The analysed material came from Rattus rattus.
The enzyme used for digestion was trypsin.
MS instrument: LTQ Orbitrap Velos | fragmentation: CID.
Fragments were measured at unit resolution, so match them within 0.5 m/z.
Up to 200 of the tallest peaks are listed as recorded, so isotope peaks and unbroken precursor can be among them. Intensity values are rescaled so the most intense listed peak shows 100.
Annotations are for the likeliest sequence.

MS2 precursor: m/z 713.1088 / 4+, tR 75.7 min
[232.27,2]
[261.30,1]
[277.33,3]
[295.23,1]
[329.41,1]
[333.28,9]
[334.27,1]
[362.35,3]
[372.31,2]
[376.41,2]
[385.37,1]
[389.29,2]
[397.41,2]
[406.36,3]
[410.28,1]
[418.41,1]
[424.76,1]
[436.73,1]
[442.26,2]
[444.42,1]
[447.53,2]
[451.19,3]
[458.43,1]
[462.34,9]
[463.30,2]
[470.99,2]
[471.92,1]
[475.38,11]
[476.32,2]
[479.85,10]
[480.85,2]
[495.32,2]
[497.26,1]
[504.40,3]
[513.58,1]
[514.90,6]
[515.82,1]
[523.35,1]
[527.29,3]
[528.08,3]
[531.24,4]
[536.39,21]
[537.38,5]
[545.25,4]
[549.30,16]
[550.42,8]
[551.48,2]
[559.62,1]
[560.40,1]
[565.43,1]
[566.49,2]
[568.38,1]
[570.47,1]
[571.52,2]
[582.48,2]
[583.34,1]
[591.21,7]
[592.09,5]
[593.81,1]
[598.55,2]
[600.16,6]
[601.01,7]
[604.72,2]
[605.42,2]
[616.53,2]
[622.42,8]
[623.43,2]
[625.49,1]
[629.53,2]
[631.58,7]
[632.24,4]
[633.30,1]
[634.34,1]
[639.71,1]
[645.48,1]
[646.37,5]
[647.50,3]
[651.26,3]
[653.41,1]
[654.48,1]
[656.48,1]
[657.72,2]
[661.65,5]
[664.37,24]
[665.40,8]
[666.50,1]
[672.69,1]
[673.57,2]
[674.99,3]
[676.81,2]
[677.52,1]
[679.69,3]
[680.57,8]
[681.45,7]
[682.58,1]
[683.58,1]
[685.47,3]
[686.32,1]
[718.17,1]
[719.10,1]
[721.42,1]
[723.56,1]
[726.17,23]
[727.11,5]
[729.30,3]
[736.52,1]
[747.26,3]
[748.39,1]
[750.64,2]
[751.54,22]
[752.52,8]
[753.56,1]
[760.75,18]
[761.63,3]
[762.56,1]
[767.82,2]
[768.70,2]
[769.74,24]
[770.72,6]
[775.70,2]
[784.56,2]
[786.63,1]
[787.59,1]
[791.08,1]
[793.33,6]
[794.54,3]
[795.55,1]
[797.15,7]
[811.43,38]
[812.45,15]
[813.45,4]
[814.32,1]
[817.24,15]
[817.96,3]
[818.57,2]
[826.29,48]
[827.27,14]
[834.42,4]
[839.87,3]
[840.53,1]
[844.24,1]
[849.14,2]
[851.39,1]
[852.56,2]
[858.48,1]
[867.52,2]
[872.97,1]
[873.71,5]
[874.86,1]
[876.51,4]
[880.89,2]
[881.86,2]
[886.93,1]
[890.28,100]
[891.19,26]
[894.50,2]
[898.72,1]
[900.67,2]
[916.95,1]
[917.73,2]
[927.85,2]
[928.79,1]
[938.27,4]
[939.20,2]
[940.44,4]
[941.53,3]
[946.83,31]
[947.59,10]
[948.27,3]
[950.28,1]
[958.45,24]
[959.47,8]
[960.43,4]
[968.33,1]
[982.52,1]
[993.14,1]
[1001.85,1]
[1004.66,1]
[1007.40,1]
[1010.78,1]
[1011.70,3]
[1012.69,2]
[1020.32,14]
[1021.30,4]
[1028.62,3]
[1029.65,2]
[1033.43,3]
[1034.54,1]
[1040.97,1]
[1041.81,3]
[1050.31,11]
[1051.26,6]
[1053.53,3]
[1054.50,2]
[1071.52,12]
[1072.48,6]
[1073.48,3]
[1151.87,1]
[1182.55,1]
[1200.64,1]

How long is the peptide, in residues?
It has 22 residues.

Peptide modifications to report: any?
Yes, this peptide carries an iTRAQ 8-plex tag on the N-terminus, oxidation on M15 and oxidation on M16.

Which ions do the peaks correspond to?
b13 2+ at 890.28, b12 2+ at 826.29, y7 at 811.43, b14 2+ at 946.83, y6 at 664.37, b11 2+ at 769.74, y8 at 958.45, b10 2+ at 726.17, b4 at 751.54, y9 2+ at 536.39, b11-H2O 2+ at 760.75, y5 at 549.30, y7 isotope at 812.45, b12-H2O 2+ at 817.24, b15 2+ at 1020.32, y9 at 1071.52, b2 at 475.38, y18 2+ at 1050.31, y8 2+ at 479.85, y3 at 333.28, y4 at 462.34, b3 at 622.42, b4 isotope at 752.52, y8 isotope at 959.47, y6 isotope at 665.40, y5 isotope at 550.42, y9 isotope at 1072.48, y6-H2O at 646.37, y8-H2O at 940.44, y9-H2O at 1053.53, b1 at 362.35, y8-H2O isotope at 941.53, y6-H2O isotope at 647.50, b3 isotope at 623.43, y4 isotope at 463.30, b2 isotope at 476.32

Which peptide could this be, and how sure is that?
1. [iTRAQ8plex]-GIFEPFGRIESIQLM[Oxidation]M[Oxidation]DSETGR [99%]

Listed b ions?
b1, b2, b3, b4, b10, b11, b12, b13, b14 and b15.

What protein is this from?
RNA-binding protein 39 (Rbm39, Q5BJP4, Rattus norvegicus), residues 268 to 289.

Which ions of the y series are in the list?
y3, y4, y5, y6, y7, y8, y9 and y18.